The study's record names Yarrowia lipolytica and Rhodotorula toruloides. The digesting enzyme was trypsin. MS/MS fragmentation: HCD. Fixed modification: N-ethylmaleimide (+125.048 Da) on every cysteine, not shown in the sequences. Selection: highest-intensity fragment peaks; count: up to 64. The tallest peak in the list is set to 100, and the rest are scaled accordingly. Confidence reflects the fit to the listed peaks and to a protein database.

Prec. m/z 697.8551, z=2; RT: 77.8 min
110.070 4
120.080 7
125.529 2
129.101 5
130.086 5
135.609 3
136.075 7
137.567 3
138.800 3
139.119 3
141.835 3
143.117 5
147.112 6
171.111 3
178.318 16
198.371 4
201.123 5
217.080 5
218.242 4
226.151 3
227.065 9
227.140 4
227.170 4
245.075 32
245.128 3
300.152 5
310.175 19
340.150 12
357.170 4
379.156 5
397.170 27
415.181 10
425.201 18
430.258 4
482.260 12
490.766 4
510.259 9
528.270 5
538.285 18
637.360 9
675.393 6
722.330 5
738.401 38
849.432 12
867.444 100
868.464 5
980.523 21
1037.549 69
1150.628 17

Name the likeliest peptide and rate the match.
EDLGIETVLDYK (prob. 0.99)

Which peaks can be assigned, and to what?
mz,ion
129.101,y1-H2O+
130.086,y1-NH3+
136.075,immonium Y
143.117,LG-CO internal
147.112,y1+
171.111,LG internal
201.123,TV internal
217.080,a2+
227.065,b2-H2O+
245.075,b2+
300.152,GIE internal
310.175,y2+
340.150,b3-H2O+
397.170,b4-H2O+
415.181,b4+
425.201,y3+
490.766,y8++
510.259,b5-H2O+
528.270,b5+
538.285,y4+
637.360,y5+
738.401,y6+
849.432,y7-H2O+
867.444,y7+
980.523,y8+
1037.549,y9+
1150.628,y10+

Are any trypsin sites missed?
Zero.

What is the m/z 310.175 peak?
The ion observed at m/z 310.175 is y2+. It represents the last 2 residues (YK), charge 1+.

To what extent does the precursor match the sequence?
m/z calculated: 697.8561. Resulting error: -1.5 ppm.

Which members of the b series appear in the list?
b2, b4 and b5.